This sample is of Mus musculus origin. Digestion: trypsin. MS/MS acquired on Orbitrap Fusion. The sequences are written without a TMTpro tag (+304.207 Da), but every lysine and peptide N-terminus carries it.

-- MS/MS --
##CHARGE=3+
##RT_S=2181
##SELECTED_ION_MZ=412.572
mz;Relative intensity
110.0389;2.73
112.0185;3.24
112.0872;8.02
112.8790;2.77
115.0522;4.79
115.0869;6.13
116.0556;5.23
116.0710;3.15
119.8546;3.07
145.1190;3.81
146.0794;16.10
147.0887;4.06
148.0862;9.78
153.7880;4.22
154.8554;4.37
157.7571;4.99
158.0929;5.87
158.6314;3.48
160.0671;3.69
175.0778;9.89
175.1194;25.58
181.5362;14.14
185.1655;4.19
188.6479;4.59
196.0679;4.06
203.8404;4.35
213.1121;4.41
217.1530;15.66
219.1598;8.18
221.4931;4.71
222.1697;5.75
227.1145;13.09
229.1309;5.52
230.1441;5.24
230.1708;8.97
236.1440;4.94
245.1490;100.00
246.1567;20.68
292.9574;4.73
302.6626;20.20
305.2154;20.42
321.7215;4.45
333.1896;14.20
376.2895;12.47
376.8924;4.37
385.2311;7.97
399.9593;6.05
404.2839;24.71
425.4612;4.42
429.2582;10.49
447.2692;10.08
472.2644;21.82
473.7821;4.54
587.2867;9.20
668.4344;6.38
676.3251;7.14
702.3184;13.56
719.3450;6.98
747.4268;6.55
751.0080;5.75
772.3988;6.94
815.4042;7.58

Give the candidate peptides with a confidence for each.
  VIDDSRAR 99%

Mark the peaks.
175.1194 y1 | 246.1567 y2 | 245.1490 y4^2 | 302.6626 y5^2 | 719.3450 y6 | 404.2839 b1 | 747.4268 b4 | 158.0929 y1-17 | 229.1309 y2-17 | 385.2311 y3-17 | 472.2644 y4-17 | 236.1440 y4-18^2 | 587.2867 y5-17 | 702.3184 y6-17 | 815.4042 y7-17 | 376.2895 a1 | 112.0872 immonium R-17 | 305.2154 tag ion

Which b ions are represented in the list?
b1 and b4.

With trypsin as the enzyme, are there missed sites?
Cleavage did not occur after R6; the total is 1.